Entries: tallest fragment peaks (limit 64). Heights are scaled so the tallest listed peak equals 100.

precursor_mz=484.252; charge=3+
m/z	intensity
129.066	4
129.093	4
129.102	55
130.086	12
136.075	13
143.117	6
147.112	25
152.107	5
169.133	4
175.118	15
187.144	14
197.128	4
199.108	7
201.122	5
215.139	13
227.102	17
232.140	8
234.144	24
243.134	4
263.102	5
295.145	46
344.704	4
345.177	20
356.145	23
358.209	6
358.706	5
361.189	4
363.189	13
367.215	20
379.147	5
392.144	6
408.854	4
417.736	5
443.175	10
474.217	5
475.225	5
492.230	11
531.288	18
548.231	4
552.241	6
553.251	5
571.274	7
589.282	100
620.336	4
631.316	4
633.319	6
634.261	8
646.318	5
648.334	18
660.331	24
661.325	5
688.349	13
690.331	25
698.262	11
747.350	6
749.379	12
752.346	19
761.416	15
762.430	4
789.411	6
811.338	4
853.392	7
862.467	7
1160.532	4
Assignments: 129.10 -> b2^2, 130.09 -> y1-NH3, 147.11 -> y1, 187.14 -> int. LT-CO, 197.13 -> int. LT-H2O, 199.11 -> int. TP, 215.14 -> int. LT, 227.10 -> int. PE, 234.14 -> y2, 243.13 -> int. EL, 263.10 -> int. FD, 295.15 -> y5^2, 345.18 -> y3-H2O, 356.15 -> int. PEE, 363.19 -> y3, 392.14 -> int. FDE, 443.18 -> int. PEES, 474.22 -> y4-H2O, 492.23 -> y4, 571.27 -> y5-H2O, 589.28 -> y5, 620.34 -> a5, 648.33 -> b5, 690.33 -> y6, 761.42 -> b6, 862.47 -> b7
Best candidate: KKFDELTPEESK
Est. probability: 99%
Modified residues: none
Matched intensity: 62%
Precursor neutral mass: 1449.734 Da
Stretches of unproven order: F3-E5

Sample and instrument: Sample details: organism: Meandrina meandrites; material: coral nubbin (tissue with skeleton). The enzyme used for digestion was trypsin. The mass spectrometer used for acquisition was Orbitrap Fusion Lumos.